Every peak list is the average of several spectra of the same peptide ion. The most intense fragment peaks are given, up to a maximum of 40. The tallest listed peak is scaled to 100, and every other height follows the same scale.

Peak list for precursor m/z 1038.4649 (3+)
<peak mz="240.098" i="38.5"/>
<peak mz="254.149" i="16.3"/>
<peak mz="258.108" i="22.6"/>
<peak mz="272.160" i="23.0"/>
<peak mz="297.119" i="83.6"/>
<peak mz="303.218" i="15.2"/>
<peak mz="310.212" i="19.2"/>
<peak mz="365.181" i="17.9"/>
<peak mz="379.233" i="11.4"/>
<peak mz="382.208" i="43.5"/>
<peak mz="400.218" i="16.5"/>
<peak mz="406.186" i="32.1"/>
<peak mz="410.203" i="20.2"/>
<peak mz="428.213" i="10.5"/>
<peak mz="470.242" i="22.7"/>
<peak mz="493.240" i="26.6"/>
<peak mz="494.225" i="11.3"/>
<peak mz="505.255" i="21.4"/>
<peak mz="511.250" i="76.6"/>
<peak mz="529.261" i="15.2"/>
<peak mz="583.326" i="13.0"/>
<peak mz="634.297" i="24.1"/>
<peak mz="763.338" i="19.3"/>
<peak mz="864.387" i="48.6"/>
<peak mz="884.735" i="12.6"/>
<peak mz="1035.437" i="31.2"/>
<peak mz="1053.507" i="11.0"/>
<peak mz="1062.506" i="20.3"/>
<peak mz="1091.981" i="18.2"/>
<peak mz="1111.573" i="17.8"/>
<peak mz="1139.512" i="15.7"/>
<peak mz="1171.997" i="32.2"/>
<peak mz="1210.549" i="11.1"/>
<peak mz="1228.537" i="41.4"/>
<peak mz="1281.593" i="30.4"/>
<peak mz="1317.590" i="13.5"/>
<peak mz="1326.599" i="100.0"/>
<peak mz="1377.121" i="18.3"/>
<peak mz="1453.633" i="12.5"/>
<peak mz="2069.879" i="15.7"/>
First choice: EQGLTPVLCIGET(+79.97)EAENEAGKTEEVC(+57.02)AR
Assignment confidence: 0.70
Also possible: EQGLT(+79.97)PVLCIGETEAENEAGKTEEVC(+57.02)AR - 0.15
Protein: Triosephosphate isomerase (tpiA, P0A858) | Organism: Escherichia coli
Assignments, assuming the first: {"297.119": "b_3-H2O", "511.250": "b_5-H2O", "864.387": "y_7", "240.098": "b_2-H2O", "406.186": "y_3", "634.297": "y_5", "272.160": "int(GLT)", "258.108": "b_2", "505.255": "y_4", "410.203": "b_4-H2O", "763.338": "y_6", "310.212": "int(PVL)", "1111.573": "b_11", "400.218": "a_4", "254.149": "int(GLT-H2O)", "529.261": "b_5", "583.326": "int(PVLCIG)", "428.213": "b_4"}

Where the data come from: Sample origin: Escherichia coli. Fragmentation method: HCD.